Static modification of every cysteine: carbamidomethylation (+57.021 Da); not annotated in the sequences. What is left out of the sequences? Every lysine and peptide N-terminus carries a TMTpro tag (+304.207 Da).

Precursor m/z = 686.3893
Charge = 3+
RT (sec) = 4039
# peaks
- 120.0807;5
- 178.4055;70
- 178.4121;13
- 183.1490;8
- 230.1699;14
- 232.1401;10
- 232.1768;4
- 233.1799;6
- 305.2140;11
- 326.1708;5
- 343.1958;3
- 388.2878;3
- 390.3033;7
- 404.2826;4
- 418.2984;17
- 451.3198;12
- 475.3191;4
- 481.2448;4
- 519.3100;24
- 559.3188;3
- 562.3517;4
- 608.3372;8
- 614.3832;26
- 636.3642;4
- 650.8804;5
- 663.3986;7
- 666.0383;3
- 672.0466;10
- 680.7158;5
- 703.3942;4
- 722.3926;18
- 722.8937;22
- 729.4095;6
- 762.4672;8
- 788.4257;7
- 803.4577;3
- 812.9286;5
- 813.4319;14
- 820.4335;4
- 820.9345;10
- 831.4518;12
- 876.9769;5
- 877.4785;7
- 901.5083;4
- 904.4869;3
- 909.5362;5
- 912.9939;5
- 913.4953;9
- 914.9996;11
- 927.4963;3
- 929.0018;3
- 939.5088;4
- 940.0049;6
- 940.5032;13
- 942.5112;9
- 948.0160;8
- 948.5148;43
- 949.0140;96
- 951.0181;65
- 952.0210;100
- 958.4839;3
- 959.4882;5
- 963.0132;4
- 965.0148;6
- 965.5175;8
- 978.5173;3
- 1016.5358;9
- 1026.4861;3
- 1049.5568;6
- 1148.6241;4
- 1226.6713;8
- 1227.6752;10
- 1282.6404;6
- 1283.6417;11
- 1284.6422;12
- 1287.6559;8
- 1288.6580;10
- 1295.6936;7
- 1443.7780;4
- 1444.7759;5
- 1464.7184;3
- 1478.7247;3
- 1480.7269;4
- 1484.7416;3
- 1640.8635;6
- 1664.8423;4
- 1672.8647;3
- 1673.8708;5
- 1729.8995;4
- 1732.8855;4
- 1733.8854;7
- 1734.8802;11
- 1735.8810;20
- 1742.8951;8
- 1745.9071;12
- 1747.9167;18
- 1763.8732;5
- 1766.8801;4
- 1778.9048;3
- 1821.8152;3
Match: LGSTVFVANLDYK and a sodium ion in place of a proton (+21.982 Da), position not fixed by the fragments (40%); or something else (60%)
Measured neutral mass: 2056.146 Da
Marked peaks:
614.38: y2
418.30: b1
451.32: y1
305.21: tag ion
762.47: b5
663.40: b4
390.30: a1
1295.69: y8
1049.56: y6
120.08: F immonium
909.54: b6
680.72: prec-17^3
1444.78: b11 isotope
481.24: y5-17^2
1443.78: b11
475.32: b2
820.43: y12^2
1148.62: y7
562.35: b3
978.52: y5

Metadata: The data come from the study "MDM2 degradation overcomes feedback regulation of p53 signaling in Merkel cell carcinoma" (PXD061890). Organism: Homo sapiens. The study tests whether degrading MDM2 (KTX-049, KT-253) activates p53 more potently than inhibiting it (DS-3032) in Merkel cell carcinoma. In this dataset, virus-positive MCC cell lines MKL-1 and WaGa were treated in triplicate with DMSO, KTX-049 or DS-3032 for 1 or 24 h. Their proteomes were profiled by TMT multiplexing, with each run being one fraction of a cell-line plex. Digested with trypsin. For these measurements the instrument was Orbitrap Fusion Lumos and fragmentation was done by HCD.